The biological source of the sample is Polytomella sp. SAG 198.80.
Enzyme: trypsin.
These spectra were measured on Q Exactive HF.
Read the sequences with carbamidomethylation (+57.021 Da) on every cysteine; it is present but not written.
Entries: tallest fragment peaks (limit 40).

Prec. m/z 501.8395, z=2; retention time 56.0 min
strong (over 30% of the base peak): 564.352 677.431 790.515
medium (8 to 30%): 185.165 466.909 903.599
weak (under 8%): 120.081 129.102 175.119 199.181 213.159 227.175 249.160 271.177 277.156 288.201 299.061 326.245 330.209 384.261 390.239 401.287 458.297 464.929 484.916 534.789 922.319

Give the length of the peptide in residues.
8 residues in total.

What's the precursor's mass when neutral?
Applying (m/z − 1.00728) × 2 yields 1001.664 Da.

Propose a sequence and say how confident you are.
VLLLYLLR [very high, 99%]

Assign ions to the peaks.
175.119 y1, 185.165 a2, 199.181 internal-LL-CO, 213.159 b2, 227.175 internal-LL, 249.160 internal-LY-CO, 271.177 y2-NH3, 277.156 internal-LY, 288.201 y2, 326.245 b3, 384.261 y3-NH3, 390.239 internal-LLY, 401.287 y3, 564.352 y4, 677.431 y5, 790.515 y6, 903.599 y7

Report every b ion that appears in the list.
b2 and b3.